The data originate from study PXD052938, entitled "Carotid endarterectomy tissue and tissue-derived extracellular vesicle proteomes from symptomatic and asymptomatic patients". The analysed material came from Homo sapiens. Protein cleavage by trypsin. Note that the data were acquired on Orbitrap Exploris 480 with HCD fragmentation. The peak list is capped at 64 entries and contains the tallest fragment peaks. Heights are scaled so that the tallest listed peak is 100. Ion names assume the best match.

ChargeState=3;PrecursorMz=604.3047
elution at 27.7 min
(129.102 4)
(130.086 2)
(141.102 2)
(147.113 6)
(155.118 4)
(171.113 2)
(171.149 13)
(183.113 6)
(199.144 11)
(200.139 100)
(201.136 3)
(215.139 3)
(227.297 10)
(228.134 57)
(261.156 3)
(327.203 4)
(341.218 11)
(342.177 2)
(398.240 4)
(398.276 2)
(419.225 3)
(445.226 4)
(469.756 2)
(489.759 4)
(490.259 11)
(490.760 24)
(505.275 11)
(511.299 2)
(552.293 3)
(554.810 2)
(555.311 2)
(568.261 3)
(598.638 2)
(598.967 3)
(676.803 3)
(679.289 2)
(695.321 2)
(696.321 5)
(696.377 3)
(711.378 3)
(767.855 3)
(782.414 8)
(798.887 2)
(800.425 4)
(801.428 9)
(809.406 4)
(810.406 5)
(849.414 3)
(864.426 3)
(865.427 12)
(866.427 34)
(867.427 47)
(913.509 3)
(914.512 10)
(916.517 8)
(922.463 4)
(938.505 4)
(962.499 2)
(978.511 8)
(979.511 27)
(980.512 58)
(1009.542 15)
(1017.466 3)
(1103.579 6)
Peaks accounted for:
147.113 y1 +K
445.226 y7++
798.887 y14++
849.414 y15++ +T
215.139 b2 +LT
922.463 b9
129.102 y1-H2O
130.086 y1-NH3
What it could be:
1. LTLSHPSDAPQIQEM(ox)K (prob. 90%)
Modified residues: oxidation on M15; Elemental formula: C77H127N21O27S; Calculated monoisotopic mass: 1809.8931 Da; Error: -0.5 ppm; Backbone bonds with an ion: 4 of 15; Protein: Spectrin alpha chain, erythrocytic 1 (SPTA1, P02549); Location: 330-345; Residues the ladder does not order: L3-A9, P10-M15
Probable second peptide in the scan: NIIGLQM(ox)GTNK/2 at m/z 602.82, with b2 228.134, y2 261.156, b3 341.218, b4 398.240, y4 419.225, y8 864.426